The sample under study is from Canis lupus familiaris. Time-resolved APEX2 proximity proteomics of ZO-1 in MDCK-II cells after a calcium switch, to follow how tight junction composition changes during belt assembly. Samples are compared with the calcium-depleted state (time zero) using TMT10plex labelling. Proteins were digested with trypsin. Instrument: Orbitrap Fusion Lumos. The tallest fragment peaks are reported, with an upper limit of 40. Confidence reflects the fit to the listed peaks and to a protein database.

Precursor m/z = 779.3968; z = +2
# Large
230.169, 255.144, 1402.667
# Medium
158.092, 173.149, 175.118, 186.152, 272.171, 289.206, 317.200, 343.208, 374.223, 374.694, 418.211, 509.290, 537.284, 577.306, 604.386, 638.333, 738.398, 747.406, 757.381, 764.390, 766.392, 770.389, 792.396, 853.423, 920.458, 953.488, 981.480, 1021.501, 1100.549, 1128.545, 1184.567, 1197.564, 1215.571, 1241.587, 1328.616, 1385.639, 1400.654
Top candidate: (tmt)-SGYTQSQFSAPR
Confidence: 99%
Modified residues: a TMT 6/10/11-plex tag on the N-terminus
Precursor error: +0.3 ppm
Share of listed intensity explained: 69%
Backbone bonds with an ion: 11 of 11
Protein's organism: Canis lupus
Precursor neutral mass: 1556.779 Da
Peptide ends: one end was not made by the enzyme
Peak labels:
158.09  y1-17
175.12  y1
230.17  whole tag
255.14  y2-17
272.17  y2
289.21  a1
317.20  b1
343.21  y3
374.22  b2
509.29  a3
537.28  b3
577.31  y5
638.33  b4
738.40  a5
766.39  b5
770.39  parent-18(2+)
792.40  y7
853.42  b6
920.46  y8
953.49  a7
981.48  b7
1021.50  y9
1100.55  a8
1128.55  b8
1184.57  y10
1197.56  b9-18
1215.57  b9
1241.59  y11